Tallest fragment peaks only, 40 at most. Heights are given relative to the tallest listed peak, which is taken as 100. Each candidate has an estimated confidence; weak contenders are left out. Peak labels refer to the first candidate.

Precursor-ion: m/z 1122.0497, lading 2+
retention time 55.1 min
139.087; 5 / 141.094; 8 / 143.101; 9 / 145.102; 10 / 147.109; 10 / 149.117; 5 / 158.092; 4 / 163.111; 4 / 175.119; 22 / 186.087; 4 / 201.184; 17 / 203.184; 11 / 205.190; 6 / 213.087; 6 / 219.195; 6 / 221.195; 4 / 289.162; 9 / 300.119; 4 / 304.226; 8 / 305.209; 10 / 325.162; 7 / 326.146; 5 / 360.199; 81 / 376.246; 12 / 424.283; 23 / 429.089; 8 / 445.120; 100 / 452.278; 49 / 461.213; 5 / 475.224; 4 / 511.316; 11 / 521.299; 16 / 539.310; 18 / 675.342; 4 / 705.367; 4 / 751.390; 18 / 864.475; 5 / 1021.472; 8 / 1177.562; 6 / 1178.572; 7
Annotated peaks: 175.119 y(1)+, 360.199 y(3)+, 475.224 y(4)+, 675.342 y(6)+, 1021.472 y(9)+, 1177.562 y(11)+, 452.278 b(1)+, 539.310 b(2)+, 751.390 b(4)+, 864.475 b(5)+, 158.092 y(1)-NH3+, 521.299 b(2)-H2O+, 424.283 a(1)+, 511.316 a(2)+, 186.087 int(GQ), 213.087 int(PD), 300.119 int(SPD), 305.209 whole tag, 1178.572 y(11)+ M+1
Peptide: [iTRAQ8plex]-FSPDLW[Oxidation]GVSVC[Carbamidomethyl]TVDGQR (prob. 90%)
Calculated mass: 2242.0995 Da | Precursor error: -6.5 ppm | Matched intensity: 54% | Bonds covered: 10 of 16 | From protein: Glutaminase kidney isoform, mitochondrial (Gls, P13264) | Location: 261-277 | Measured neutral mass: 2242.085 Da | Order not fixed by the main ion series: P3-D4, G7-V8, S9-C11, T12-V13, G15-Q16

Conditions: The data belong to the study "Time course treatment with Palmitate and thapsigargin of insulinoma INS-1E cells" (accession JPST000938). The sample material stems from Rattus rattus. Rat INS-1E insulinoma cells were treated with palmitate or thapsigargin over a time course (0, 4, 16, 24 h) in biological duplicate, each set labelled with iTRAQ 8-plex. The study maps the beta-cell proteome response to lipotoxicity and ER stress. Protease used: trypsin. Fragment spectra were generated by HCD and measured on LTQ Orbitrap Velos.